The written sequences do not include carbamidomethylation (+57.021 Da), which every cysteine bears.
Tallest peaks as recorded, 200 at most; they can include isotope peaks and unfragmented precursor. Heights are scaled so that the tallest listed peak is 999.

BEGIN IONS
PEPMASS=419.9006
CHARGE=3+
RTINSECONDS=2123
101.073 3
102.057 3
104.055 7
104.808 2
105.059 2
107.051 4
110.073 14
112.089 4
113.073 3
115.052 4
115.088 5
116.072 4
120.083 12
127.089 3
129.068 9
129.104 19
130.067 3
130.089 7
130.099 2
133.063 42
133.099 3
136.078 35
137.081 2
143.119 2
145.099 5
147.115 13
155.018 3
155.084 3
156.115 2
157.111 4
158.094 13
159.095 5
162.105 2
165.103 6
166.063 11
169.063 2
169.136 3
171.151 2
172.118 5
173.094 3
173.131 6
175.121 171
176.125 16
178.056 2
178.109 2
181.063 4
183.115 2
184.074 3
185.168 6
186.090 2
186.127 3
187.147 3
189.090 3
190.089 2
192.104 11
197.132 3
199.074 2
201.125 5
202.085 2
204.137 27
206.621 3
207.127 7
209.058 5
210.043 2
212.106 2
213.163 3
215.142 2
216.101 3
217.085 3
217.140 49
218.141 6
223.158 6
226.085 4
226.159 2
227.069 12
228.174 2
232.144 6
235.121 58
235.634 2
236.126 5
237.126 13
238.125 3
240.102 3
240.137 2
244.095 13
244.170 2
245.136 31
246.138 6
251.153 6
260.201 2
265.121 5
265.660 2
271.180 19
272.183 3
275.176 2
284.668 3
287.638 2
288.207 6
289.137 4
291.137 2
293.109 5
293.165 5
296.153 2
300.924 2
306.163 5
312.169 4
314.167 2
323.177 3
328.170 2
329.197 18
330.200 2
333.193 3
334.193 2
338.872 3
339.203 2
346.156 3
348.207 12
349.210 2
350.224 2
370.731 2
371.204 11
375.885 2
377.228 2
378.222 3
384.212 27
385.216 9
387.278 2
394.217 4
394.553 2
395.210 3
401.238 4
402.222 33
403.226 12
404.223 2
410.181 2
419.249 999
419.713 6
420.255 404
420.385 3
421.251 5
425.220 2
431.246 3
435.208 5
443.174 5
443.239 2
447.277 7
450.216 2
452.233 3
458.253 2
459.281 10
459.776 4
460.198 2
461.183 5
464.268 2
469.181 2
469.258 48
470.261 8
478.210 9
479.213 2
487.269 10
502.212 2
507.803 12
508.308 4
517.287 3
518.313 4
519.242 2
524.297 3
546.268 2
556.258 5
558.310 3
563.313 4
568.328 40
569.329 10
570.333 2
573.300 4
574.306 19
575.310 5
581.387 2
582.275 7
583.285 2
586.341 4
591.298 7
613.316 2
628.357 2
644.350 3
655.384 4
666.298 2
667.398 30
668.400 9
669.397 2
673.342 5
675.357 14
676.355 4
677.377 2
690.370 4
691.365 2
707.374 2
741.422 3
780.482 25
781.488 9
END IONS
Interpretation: DQPHIVVGT[Dehydrated]PGR
Confidence: very likely, 85%
Next best: something else, long shot, 15%
Elemental formula: C55H88N18O16 | Theoretical neutral mass: 1256.6626 Da | Mass error: +13.8 ppm | Matched intensity: 20% | Bond coverage: 10 of 11 | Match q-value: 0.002 | Precursor neutral mass: 1256.680 Da | Residues whose order the peaks leave open: D1-Q2
Fragment ions:
immonium Q 101.073
immonium H 110.073
immonium R-NH3 112.089
y1-H2O 157.111
y1-NH3 158.094
y3++ 165.103
y1 175.121
y1 iso1 176.125
y4++ 206.621
a2 216.101
b2-H2O 226.085
b2-NH3 227.069
y2 232.144
internal VGT[Dehydrated] 240.137
b2 244.095
y6++ 284.668
b5-NH3++ 287.638
b5++ 296.153
y3-NH3 312.169
y3 329.197
y3 iso1 330.200
y10+++ 338.872
y10+++ iso1 339.203
internal PHI 348.207
internal PHI iso1 349.210
internal HIV 350.224
y4-NH3 395.210
internal PHIV 447.277
a4 450.216
y5-NH3 452.233
y9++ 459.281
b4-H2O 460.198
b4-NH3 461.183
y5 469.258
y5 iso1 470.261
b4 478.210
b4 iso1 479.213
y10++ 507.803
y10++ iso1 508.308
y6 568.328
y6 iso1 569.329
y6 iso2 570.333
b5 591.298
y7 667.398
y7 iso1 668.400
b6-NH3 673.342
b6 690.370
y8 780.482
y8 iso1 781.488

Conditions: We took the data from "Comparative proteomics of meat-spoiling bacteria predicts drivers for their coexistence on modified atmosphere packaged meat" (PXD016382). Recorded for this sample: material: bacterial cells; medium: meat simulation medium; time: exponential growth phase. The protease used was trypsin. MS/MS on Q Exactive HF-X, fragmentation by HCD.